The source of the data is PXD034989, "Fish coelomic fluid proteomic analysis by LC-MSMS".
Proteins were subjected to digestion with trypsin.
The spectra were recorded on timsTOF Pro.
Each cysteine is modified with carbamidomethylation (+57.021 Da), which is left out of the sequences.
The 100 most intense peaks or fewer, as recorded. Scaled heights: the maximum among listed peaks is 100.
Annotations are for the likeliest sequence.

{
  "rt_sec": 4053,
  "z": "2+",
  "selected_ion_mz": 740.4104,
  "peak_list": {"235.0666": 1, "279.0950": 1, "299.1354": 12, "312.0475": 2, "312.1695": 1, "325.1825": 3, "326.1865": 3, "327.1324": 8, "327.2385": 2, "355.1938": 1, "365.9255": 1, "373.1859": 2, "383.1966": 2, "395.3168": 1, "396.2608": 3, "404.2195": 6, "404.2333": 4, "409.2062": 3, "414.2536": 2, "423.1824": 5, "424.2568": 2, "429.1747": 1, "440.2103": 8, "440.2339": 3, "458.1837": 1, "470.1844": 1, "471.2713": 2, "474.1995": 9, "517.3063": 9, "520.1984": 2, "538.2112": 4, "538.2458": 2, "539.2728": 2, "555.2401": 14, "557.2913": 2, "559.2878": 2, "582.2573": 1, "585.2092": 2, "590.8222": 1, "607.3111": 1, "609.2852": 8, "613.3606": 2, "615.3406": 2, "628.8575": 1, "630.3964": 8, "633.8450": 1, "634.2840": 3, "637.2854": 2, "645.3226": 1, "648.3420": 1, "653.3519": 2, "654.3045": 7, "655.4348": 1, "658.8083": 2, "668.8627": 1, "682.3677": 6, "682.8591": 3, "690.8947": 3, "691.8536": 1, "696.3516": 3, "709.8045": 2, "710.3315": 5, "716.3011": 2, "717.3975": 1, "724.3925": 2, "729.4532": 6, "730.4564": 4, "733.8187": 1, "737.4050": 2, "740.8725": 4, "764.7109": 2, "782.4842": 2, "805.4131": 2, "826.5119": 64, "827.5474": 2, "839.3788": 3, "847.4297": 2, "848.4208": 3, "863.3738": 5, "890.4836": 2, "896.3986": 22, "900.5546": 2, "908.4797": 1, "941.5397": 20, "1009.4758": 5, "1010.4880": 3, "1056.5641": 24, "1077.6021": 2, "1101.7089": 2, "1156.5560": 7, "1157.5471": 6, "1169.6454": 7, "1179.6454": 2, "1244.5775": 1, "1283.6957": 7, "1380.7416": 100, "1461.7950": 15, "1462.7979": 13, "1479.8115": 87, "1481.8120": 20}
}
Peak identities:
| m/z | ion |
|---|---|
| 404.2195 | y_3 |
| 517.3063 | y_4 |
| 630.3964 | y_5 |
| 729.4532 | y_6 |
| 826.5119 | y_7 |
| 941.5397 | y_8 |
| 471.2713 | y_8^2+ |
| 1056.5641 | y_9 |
| 1169.6454 | y_10 |
| 1283.6957 | y_11 |
| 1380.7416 | y_12 |
| 424.2568 | b_4 |
| 539.2728 | b_5 |
| 654.3045 | b_6 |
| 613.3606 | y_5-NH3 |
| 633.8450 | y_11-NH3^2+ |
| 682.3677 | y_12-NH3^2+ |
| 637.2854 | b_6-NH3 |
| 396.2608 | a_4 |
| 1479.8115 | prec |
| 325.1825 | internal-PNL |
| 440.2103 | internal-PNLD |
| 458.1837 | internal-NLDD |
| 555.2401 | internal-PNLDD |
| 730.4564 | y_6 isotope |
Candidate peptides: {"VPNLDDPVLLTQR": 0.99}
Monoisotopic mass: 1478.8093 Da; Protein: Complement C5-like (LOC113080098, A0A6P6NIZ7); Measured neutral mass: 1478.806 Da